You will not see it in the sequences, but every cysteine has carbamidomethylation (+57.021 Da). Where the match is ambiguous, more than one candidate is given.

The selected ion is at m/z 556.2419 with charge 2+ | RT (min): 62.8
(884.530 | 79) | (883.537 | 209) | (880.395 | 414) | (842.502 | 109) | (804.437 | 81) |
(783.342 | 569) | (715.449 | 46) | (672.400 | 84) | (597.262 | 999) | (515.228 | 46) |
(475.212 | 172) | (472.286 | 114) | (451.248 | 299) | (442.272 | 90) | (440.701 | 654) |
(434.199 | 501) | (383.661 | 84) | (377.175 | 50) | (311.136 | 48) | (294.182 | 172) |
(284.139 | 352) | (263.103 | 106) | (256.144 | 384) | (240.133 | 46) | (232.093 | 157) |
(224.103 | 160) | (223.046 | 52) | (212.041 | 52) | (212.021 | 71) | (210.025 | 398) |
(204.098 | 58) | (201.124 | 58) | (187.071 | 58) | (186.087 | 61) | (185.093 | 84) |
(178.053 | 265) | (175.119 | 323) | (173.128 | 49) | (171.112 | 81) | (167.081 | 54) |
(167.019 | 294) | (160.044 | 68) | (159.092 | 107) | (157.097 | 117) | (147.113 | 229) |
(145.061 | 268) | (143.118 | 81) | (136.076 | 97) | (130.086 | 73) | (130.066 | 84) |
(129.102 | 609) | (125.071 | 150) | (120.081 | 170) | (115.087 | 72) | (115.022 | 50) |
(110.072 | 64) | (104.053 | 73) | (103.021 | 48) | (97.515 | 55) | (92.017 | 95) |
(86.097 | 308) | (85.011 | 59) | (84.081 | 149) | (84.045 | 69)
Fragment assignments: 175.119 is y1, 377.175 is y3, 434.199 is y4, 597.262 is y5, 783.342 is y6, 880.395 is y7, 440.701 is y7 2+, 145.061 is b2, 232.093 is b3, 515.228 is b5, 383.661 is y6-NH3 2+, 475.212 is y8-H2O 2+, 311.136 is b4-H2O, 204.098 is a3, 157.097 is int. SP-CO, 167.081 is int. SP-H2O, 185.093 is int. SP, 256.144 is int. PW-CO, 284.139 is int. PW, 136.076 is Imm-Y, 159.092 is Imm-W
Potential peptides:
- SGSPWYGSDR | 99%
Mods: none; Monoisotopic mass: 1110.4730 Da; Error: -3.4 ppm; Intensity explained: 50%; Backbone bonds with an ion: 7 of 9; Order taken from the database: S1-G2, S8-D9

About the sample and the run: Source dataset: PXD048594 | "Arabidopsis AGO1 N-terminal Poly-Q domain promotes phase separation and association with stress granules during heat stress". The sample comes from Arabidopsis thaliana. Conditions of this sample: material: seedlings, GFP immunoprecipitate. The digesting enzyme was trypsin. The mass spectrometer used for acquisition was Q Exactive Plus.